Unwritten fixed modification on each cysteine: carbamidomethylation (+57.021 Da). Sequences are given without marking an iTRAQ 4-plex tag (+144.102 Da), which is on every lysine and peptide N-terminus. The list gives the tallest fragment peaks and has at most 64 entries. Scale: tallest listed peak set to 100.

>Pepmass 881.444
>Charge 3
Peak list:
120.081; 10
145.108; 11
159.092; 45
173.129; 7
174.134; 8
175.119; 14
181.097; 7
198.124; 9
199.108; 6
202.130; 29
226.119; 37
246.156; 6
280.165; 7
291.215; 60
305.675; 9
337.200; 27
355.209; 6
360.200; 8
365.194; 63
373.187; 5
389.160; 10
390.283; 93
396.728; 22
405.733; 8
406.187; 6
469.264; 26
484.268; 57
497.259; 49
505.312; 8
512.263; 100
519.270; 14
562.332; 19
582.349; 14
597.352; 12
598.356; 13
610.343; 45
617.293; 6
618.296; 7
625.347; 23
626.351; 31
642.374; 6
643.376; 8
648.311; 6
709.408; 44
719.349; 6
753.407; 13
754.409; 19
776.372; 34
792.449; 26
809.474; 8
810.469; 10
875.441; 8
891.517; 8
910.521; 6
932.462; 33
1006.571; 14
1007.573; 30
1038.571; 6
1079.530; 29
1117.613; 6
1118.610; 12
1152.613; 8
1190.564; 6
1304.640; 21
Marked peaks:
175.119 → y1 +R
406.187 → y3 +CA
519.270 → y4 +I
648.311 → y5 +E
719.349 → y6 +A
776.372 → y7 +G
875.441 → y8 +V
932.462 → y9 +G
1079.530 → y10 +F
1304.640 → y12 +PQ
246.156 → b1 +T
360.200 → b2 +N
497.259 → b3 +H
610.343 → b4 +L
305.675 → b4^2+
709.408 → b5 +V
355.209 → b5^2+
405.733 → b6^2+ +T
1038.571 → b8 +VE
1152.613 → b10 +GG
389.160 → y3-NH3
1190.564 → y11-NH3
792.449 → b6-H2O
396.728 → b6-H2O^2+
891.517 → b7-H2O
469.264 → a3
582.349 → a4
198.124 → int. PQ-CO
226.119 → int. PQ
365.194 → int. NHL
373.187 → int. PQF
120.081 → imm F
159.092 → imm W
145.108 → intact tag
Leading candidate: TNHLVTVEGGWPQFGVGAEICAR
Confidence in the match: firm, 99%
Not ruled out: nothing close
Matched intensity: 50% | Bonds covered: 18 of 22 | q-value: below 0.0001 | Taxon: Mus musculus | Observed mass: 2641.310 Da

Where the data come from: The specimen is from Mus musculus. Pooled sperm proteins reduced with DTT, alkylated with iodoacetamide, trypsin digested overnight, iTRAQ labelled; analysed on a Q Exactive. Sample conditions: material: sperm; itraq mix: Cmtm4 knockout and wild type. The peptides come from proteins digested with trypsin. Acquisition instrument: Q Exactive.